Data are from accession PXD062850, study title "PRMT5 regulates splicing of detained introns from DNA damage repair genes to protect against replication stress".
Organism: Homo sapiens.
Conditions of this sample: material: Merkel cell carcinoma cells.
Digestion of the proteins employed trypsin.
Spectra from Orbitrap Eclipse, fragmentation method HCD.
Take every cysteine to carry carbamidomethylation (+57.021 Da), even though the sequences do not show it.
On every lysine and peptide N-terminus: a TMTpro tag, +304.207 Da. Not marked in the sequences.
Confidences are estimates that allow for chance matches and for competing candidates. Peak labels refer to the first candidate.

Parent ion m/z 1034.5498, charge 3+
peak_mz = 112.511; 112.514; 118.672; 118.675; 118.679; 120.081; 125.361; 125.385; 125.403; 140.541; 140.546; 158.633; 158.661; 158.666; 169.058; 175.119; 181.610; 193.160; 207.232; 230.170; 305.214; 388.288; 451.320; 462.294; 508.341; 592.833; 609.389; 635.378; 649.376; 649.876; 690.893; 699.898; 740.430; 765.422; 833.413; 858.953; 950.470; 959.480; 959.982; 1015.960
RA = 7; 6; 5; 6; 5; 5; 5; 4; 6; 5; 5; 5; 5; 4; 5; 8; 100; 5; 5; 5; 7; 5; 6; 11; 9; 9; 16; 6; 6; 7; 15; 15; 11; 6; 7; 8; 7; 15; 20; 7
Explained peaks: 959.982 b12^2+i | 609.389 y3 | 699.898 b7^2 | 690.893 b7-H2O^2 | 959.480 b12^2 | 740.430 y4 | 462.294 b3^2 | 592.833 b5^2 | 508.341 y2 | 649.876 b6^2+i | 305.214 whole tag | 950.470 b12-H2O^2 | 649.376 b6^2 | 451.320 y1 | 765.422 b8^2 | 120.081 F immonium
Putative peptide: KADCTITMADSDFLALMTGK, probability 90%
Mods: only the fixed ones
Elemental formula: C116[13C]21H228N26[15N]6O41S3
Calculated monoisotopic mass: 3100.6429 Da
Precursor error: -4.9 ppm
Backbone bonds with an ion: 10 of 19
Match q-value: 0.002
Measured neutral mass: 3100.628 Da
Stretches of unproven order: K1-D3, C4-T5, A9-D12, F13-L16